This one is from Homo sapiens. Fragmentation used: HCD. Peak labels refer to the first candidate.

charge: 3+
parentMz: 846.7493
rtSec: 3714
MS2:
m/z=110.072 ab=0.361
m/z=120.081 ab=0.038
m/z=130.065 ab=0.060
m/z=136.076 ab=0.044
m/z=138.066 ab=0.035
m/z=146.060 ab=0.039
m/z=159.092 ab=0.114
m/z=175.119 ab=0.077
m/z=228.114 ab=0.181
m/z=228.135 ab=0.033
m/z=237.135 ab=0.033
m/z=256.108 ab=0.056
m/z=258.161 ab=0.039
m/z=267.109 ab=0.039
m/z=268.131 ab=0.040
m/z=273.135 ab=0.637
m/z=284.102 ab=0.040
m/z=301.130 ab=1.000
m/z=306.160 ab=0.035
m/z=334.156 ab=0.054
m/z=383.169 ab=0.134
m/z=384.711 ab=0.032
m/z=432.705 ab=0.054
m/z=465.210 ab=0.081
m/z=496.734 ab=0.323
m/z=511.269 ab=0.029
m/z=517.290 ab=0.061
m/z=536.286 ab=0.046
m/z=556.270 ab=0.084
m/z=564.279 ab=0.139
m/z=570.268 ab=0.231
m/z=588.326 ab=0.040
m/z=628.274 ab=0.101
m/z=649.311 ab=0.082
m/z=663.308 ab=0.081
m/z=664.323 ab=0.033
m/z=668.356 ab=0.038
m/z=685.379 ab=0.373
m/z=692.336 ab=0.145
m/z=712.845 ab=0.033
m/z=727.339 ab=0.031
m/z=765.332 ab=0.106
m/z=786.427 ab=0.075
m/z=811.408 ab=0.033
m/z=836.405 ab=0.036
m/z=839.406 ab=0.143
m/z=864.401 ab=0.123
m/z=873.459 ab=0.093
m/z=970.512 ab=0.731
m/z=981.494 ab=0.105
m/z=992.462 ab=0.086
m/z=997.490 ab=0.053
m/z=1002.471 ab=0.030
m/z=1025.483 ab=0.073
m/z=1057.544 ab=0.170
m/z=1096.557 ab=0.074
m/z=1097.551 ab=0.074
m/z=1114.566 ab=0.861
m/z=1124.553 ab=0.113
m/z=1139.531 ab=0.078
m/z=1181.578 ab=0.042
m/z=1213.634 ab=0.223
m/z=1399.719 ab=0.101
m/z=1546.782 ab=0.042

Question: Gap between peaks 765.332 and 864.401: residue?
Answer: It works out to 99.069, which fits valine (V) (residue mass 99.068).

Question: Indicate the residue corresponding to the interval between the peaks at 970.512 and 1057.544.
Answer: Observed difference: 87.032. Matching residue: serine (S). Residue mass: 87.032.

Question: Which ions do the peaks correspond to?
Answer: 110.072 = imm H, 120.081 = imm F, 136.076 = imm Y, 159.092 = imm W, 175.119 = y1, 228.135 = int VQ, 237.135 = int HV, 267.109 = int EH, 273.135 = a2, 301.130 = b2, 306.160 = int FW-CO, 334.156 = int FW, 383.169 = b6^2, 384.711 = y7-H2O^2, 432.705 = b7^2, 465.210 = int PTEH, 496.734 = b8^2, 511.269 = int PAGWV, 517.290 = y4, 564.279 = int PTEHV, 570.268 = b9^2, 588.326 = y5, 628.274 = b5, 663.308 = b10^2, 668.356 = y6-NH3, 685.379 = y6, 692.336 = int PTEHVQ, 712.845 = b11^2, 765.332 = b6, 786.427 = y7, 836.405 = a7, 864.401 = b7, 873.459 = y8, 970.512 = y9, 992.462 = b8, 1002.471 = b18-H2O^2, 1057.544 = y10, 1096.557 = y11-H2O, 1097.551 = y11-H2O iso1, 1114.566 = y11, 1139.531 = b9, 1213.634 = y12, 1399.719 = y13, 1546.782 = y14

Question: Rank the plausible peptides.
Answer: HYPTEHVQFWVGSPSTPAGWVR - 0.99